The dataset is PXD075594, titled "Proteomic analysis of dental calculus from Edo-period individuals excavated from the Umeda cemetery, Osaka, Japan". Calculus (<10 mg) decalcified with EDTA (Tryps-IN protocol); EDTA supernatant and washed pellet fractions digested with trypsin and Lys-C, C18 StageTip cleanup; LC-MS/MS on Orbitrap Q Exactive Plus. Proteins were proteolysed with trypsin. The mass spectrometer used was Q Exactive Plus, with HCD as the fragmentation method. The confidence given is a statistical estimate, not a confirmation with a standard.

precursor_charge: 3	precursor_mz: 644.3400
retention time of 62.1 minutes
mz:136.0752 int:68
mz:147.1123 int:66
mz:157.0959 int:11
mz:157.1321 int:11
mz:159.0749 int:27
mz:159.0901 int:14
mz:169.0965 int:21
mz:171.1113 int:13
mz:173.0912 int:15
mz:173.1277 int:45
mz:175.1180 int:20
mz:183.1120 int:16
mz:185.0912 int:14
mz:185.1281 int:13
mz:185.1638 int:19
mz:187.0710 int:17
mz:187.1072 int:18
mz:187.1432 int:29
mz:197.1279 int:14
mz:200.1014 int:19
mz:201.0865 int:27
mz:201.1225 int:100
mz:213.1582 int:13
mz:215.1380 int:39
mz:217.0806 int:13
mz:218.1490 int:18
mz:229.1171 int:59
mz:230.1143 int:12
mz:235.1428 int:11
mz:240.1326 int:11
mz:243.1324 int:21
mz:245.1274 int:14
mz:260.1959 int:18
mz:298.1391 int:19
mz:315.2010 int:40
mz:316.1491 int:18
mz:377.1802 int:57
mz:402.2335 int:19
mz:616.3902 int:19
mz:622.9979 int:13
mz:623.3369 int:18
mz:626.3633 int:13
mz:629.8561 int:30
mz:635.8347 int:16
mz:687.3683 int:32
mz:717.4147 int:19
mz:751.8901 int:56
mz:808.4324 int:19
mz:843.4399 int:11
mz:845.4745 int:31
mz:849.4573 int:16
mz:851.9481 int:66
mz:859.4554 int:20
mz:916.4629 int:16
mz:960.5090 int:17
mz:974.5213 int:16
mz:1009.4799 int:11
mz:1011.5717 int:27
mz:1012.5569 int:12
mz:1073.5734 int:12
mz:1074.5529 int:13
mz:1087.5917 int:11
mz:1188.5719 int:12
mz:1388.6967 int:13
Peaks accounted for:
y1	147.1123
a2	201.1225
y2	218.1490
b2	229.1171
b3-H2O	298.1391
y3	315.2010
b3	316.1491
y4	402.2335
y13(2+)	629.8561
y14(2+)	687.3683
y15(2+)	751.8901
y16(2+)	808.4324
y17-NH3(2+)	843.4399
y17(2+)	851.9481
y18(2+)	916.4629
Best match: VESIEDTGSGVRVTVSPAK, 99%
Mods: none
Chemical formula: C81H139N23O31
Calculated monoisotopic mass: 1930.0007 Da
Explained intensity: 37%
Bonds covered: 10 of 18
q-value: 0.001
Observed mass: 1929.998 Da
Residues the ladder does not order: T7-V15